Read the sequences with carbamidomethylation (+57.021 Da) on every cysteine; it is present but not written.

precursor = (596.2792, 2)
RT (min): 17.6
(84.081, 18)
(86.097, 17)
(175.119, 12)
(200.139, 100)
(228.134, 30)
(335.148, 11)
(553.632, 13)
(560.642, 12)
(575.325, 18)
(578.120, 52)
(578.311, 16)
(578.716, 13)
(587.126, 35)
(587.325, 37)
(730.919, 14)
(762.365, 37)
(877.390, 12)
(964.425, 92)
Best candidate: NLSDGQK[GG]CR 99%
Formula: C45H78N18O18S; Calculated mass: 1190.5462 Da; Precursor error: -2.0 ppm; Explained intensity: 58%; Backbone bonds with an ion: 5 of 8; Source protein: ATP-binding cassette sub-family F member 2 (Abcf2, Q99LE6); Protein's organism: Mus musculus; Observed mass: 1190.544 Da
Fragment matches: 86.097 -> immonium L/I, 175.119 -> y1, 200.139 -> a2, 228.134 -> b2, 335.148 -> y2, 762.365 -> y5, 877.390 -> y6, 964.425 -> y7

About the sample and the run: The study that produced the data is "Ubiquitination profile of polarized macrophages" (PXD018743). The sample comes from Mus musculus. Conditions of this sample: material: macrophages; treatment: vehicle (PBS); extract: K-ε-GG ubiquitin remnant peptide enrichment. Peptides were generated by digestion with trypsin. Mass spectrometer: Q Exactive. Fragmentation method: HCD.